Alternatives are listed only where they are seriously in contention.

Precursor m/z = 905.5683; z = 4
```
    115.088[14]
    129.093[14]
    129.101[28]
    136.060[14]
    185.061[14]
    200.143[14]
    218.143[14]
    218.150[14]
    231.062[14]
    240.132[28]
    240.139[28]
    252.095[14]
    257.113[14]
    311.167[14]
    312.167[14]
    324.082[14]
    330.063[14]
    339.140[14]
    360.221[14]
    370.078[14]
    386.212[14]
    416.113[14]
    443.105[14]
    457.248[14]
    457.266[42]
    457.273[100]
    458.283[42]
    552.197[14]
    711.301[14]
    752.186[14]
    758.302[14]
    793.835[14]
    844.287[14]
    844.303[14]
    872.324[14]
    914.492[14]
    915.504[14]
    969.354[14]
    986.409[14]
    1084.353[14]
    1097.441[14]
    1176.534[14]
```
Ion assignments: 218.150: y2 +AK; 360.221: y4 +AA; 457.273: y5 +P; 914.492: y9; 1176.534: y11 +DM[Oxidation]; 457.248: b5; 1084.353: b10; 129.101: y1-H2O; 115.088: a2; 240.132: int. PAA
Top candidate: AAAKDDS[Phospho]DDDEEDS[Phospho]DDDDDDEDM[Oxidation]EEAKPAAAK (tentative, 60%)
Precursor neutral mass: 3618.244 Da

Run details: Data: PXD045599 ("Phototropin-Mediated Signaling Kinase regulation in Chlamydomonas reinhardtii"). Source species: Chlamydomonas reinhardtii. The enzyme used for digestion was trypsin. Acquired on TripleTOF 5600.